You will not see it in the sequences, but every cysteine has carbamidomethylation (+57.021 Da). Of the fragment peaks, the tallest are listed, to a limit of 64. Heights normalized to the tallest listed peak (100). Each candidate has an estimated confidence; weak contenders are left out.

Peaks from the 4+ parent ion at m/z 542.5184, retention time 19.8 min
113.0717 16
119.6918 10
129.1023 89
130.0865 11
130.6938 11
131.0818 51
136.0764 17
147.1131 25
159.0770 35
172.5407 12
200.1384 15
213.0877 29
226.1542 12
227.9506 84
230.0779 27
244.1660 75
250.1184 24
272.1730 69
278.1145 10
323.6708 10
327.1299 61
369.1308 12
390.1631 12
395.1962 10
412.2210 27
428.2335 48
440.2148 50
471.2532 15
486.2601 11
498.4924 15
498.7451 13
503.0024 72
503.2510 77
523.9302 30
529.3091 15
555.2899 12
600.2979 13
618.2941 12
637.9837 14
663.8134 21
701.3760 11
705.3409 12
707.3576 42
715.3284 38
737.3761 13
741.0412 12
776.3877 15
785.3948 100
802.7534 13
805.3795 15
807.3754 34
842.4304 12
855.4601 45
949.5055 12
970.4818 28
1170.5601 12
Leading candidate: ASPDNLPSSKAEDGPAKEEPK, probability 0.90
PTMs: none; Elemental formula: C91H147N25O36; Theoretical neutral mass: 2166.0441 Da; Precursor mass error: +0.2 ppm; Intensity explained: 57%; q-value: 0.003
Labelled peaks: y1 at 147.1131; y2 at 244.1660; y6 at 701.3760; y8 at 855.4601; y8++ at 428.2335; y9 at 970.4818; y11 at 1170.5601; y15++ at 785.3948; y15+++ at 523.9302; y18+++ at 637.9837; y19++++ at 503.0024; b2 at 159.0770; y1-H2O at 129.1023; y1-NH3 at 130.0865; y2-H2O at 226.1542; y15-H2O++ at 776.3877; a2 at 131.0818; int(PDN) at 327.1299; int(NLPS) at 412.2210; int(PDNL) at 440.2148; int(PSSKAE) at 600.2979; y19++++ M+1 at 503.2510

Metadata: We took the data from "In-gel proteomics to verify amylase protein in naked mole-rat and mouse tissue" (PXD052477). The study's record names Mus musculus and Heterocephalus glaber. Proteolysis: trypsin. Fragmentation: HCD; instrument: Orbitrap Exploris 480.